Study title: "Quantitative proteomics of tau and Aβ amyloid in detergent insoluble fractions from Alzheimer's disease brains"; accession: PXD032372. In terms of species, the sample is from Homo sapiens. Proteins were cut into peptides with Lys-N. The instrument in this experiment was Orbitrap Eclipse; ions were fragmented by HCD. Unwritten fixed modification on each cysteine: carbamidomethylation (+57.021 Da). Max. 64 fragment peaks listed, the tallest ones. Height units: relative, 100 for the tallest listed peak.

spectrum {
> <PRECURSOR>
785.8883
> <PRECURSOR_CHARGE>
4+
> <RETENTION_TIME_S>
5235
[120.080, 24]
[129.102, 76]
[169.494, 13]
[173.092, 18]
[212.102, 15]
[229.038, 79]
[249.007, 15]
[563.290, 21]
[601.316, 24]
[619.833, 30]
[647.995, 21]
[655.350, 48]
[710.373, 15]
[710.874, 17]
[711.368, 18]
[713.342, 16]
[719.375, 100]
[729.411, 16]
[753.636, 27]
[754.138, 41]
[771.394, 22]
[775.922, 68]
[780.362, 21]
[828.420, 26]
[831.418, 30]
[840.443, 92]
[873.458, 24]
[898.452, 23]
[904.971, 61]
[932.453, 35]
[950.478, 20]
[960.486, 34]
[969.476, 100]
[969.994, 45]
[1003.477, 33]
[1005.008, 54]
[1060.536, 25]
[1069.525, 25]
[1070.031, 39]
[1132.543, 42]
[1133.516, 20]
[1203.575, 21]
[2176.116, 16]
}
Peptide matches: {"KTELEETTAEAEEEIQALTAHRDEIQR": "firm, 99%"}
Molecular formula: C130H214N38O52 | Precursor mass error: -0.9 ppm | Intensity explained: 63% | Bonds covered: 13 of 26 | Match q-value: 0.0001 | Protein match: Citron Rho-interacting kinase (CIT, O14578) | Organism: Homo sapiens | Observed mass: 3139.524 Da
Fragment ions: 719.375 y12 2+, 969.476 y16 2+, 840.443 y14 2+, 775.922 y13 2+, 904.971 y15 2+, 1005.008 y17 2+, 655.350 y11 2+, 1132.543 b10, 1070.031 y18 2+ isotope, 932.453 b8, 960.486 y16-H2O 2+, 1003.477 b9, 831.418 b7, 619.833 y10 2+, 1069.525 y18 2+, 1060.536 y18-H2O 2+, 601.316 b5, 1203.575 b11, 563.290 y9 2+, 173.092 int TA, 710.874 y12-NH3 2+, 713.342 y18 3+, 710.373 y12-H2O 2+